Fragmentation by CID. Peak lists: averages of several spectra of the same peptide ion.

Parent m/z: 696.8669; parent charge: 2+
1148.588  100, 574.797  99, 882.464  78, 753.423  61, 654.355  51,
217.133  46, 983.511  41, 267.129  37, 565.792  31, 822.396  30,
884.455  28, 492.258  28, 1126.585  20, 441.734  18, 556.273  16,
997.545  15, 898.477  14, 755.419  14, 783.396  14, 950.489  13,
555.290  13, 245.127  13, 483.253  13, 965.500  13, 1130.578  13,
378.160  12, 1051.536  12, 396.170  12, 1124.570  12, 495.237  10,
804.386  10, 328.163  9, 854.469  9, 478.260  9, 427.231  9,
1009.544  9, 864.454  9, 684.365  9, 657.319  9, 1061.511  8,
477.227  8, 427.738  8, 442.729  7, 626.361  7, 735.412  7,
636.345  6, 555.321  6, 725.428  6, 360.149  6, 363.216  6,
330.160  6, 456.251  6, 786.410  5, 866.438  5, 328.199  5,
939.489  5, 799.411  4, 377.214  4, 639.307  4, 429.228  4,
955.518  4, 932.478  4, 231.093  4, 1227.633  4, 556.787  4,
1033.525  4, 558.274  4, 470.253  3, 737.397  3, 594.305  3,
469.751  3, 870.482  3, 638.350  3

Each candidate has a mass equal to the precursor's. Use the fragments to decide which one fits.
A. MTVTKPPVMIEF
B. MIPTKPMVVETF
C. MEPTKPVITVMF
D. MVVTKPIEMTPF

The peptide is MIPTKPMVVETF (B).

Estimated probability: 99%
Explained peaks: [(267.129, "y2 +TF"), (396.170, "y3 +E"), (495.237, "y4 +V"), (594.305, "y5 +V"), (822.396, "y7 +PM"), (950.489, "y8 +K"), (1051.536, "y9 +T"), (1148.588, "y10 +P"), (574.797, "y10++"), (245.127, "b2 +MI"), (799.411, "b7"), (898.477, "b8 +V"), (997.545, "b9 +V"), (1126.585, "b10 +E"), (1227.633, "b11 +T"), (378.160, "y3-H2O"), (477.227, "y4-H2O"), (804.386, "y7-H2O"), (932.478, "y8-H2O"), (1033.525, "y9-H2O"), (1130.578, "y10-H2O"), (565.792, "y10-H2O++"), (217.133, "a2"), (870.482, "a8"), (231.093, "internal ET"), (328.163, "internal PMV"), (330.160, "internal VET"), (427.231, "internal PMVV"), (429.228, "internal VVET"), (456.251, "internal KPMV"), (555.290, "internal PTKPM"), (556.273, "internal PMVVE"), (654.355, "internal PTKPMV"), (657.319, "internal PMVVET")]